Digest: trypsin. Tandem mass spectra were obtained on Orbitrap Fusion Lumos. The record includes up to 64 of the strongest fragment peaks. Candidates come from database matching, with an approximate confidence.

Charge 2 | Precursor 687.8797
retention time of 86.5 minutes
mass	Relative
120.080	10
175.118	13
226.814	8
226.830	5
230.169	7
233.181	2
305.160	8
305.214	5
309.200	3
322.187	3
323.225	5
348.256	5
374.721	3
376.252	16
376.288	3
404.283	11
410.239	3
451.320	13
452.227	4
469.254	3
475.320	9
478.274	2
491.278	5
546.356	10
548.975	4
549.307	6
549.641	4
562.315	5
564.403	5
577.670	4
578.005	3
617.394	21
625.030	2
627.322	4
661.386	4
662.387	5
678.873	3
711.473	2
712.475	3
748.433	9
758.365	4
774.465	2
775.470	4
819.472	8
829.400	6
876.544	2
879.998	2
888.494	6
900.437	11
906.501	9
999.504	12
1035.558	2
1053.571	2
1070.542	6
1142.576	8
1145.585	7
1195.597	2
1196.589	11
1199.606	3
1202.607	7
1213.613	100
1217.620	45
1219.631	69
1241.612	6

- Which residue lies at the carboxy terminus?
  Arginine (R)

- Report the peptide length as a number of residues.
  Peptide length = 10 residues.

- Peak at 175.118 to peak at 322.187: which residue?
  The gap comes to 147.069. The residue that fits is phenylalanine (F), residue mass 147.068.

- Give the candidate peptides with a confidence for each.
  [TMTpro]-AVAAMASFFR
Posterior probability: 0.99

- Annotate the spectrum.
  - y1, 175.12
- y2, 322.19
- y3, 469.25
- y5, 627.32
- y6, 758.37
- y7, 829.40
- y8, 900.44
- y9, 999.50
- b1, 376.25
- b2, 475.32
- b3, 546.36
- b4, 617.39
- b5, 748.43
- b6, 819.47
- b7, 906.50
- b8, 1053.57
- y2-NH3, 305.16
- y3-NH3, 452.23
- b7-H2O, 888.49
- b8-H2O, 1035.56
- a1, 348.26
- p-H2O++, 678.87
- imm(F), 120.08
- cleaved tag, 305.21